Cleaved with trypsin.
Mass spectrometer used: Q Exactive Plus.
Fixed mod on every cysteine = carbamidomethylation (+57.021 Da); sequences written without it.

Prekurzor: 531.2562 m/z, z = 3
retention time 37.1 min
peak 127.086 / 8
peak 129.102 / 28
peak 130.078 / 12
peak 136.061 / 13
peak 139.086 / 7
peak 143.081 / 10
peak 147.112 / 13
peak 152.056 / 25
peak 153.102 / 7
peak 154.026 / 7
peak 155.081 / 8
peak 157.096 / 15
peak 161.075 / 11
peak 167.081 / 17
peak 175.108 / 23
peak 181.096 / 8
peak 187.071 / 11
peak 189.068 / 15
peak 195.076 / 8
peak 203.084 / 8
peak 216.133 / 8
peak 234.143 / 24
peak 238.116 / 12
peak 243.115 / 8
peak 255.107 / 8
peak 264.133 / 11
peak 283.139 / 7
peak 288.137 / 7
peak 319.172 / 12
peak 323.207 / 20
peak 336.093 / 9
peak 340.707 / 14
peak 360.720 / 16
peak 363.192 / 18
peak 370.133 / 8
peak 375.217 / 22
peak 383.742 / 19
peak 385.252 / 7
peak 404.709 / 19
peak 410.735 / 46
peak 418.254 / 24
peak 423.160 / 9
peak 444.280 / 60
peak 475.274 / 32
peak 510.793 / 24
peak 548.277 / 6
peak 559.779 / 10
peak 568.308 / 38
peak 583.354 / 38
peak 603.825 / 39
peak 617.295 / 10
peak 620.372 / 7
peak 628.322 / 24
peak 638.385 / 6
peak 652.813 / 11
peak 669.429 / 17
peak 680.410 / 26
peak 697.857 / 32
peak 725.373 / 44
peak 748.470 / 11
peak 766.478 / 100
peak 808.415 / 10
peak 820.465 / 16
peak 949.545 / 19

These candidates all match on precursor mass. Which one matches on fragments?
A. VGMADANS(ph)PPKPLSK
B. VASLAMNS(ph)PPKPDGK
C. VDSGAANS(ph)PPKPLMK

Choose A, VGMADANS(ph)PPKPLSK.

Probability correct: 99%
Fragment matches:
- a2, 129.102
- b2-H2O, 139.086
- y1, 147.112
- b2, 157.096
- internal-GM-CO, 161.075
- internal-AD, 187.071
- internal-GM, 189.068
- internal-MA, 203.084
- y2-H2O, 216.133
- y2, 234.143
- b3, 288.137
- internal-PPK, 323.207
- y7++, 383.742
- y8-H3PO4++, 418.254
- y4, 444.280
- y9-H3PO4++, 475.274
- y10-H3PO4++, 510.793
- y10++, 559.779
- y11-H3PO4++, 568.308
- y12-H3PO4++, 603.825
- y11++, 617.295
- internal-PPKPLS, 620.372
- y12++, 652.813
- y6, 669.429
- y14-H3PO4++, 697.857
- y7-H2O, 748.470
- y7, 766.478
- y9-H3PO4, 949.545